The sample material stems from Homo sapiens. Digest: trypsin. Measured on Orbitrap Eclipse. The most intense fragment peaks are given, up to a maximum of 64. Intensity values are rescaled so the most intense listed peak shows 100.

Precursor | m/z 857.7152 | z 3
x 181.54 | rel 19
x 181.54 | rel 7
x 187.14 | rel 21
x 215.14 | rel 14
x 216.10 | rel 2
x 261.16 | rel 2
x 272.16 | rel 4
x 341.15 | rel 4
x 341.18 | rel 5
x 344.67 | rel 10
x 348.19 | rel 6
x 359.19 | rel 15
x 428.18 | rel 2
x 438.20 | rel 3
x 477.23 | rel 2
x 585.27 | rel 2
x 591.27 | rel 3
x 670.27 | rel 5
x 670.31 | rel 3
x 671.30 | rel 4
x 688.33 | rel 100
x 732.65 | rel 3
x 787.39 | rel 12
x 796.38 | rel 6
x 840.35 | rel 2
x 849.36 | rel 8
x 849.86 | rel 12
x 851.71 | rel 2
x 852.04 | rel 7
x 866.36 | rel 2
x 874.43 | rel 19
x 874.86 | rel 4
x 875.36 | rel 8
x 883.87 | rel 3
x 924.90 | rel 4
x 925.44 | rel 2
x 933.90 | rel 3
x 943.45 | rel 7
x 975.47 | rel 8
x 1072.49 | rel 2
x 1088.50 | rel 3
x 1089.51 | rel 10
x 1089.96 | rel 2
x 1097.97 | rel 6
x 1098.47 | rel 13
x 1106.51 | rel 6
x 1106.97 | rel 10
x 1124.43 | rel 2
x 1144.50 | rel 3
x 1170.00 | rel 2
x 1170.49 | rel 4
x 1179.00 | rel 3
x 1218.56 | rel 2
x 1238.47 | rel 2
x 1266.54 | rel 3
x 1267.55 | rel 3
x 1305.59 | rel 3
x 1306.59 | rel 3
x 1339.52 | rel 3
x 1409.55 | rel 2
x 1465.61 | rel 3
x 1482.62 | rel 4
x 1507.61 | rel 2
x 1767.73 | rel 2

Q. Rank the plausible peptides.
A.
  TIGSPPNEFYC(cam)SENTSVPNESNK (very strong)

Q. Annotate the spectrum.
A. a2 (187.14), b2 (215.14), int. NT (216.10), y2 (261.16), b3 (272.16), int. PNE (341.15), b4-H2O (341.18), y6++ (344.67), y3 (348.19), b4 (359.19), int. PNES (428.18), int. PPNE (438.20), y4 (477.23), int. PPNEF (585.27), y5 (591.27), y6-H2O (670.31), y6-NH3 (671.30), y6 (688.33), y7 (787.39), b8 (796.38), parent-H2O+++ (851.71), parent-NH3+++ (852.04), y8 (874.43), b9-H2O (925.44), b9 (943.45), y9 (975.47), y10-NH3 (1072.49), b10-H2O (1088.50), y10 (1089.51), y19-H2O++ (1097.97), y19-NH3++ (1098.47), b10 (1106.51), y19++ (1106.97), y21-H2O++ (1170.00), y21-NH3++ (1170.49), y21++ (1179.00), y11 (1218.56), b11 (1266.54), b11 isotope (1267.55), y12 (1305.59), y12 isotope (1306.59), y13 (1465.61), b13 (1482.62), b16-NH3 (1767.73)

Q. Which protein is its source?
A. Ubiquitin carboxyl-terminal hydrolase 38 (USP38, Q8NB14), residues 677 to 699.

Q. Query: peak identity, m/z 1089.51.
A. It is y10 at m/z 1089.51: the last 10 residues (NTSVPNESNK), charge 1+.

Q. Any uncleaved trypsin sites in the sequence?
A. It has none.

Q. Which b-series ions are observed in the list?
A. b2, b3, b4, b8, b9, b10, b11 and b13.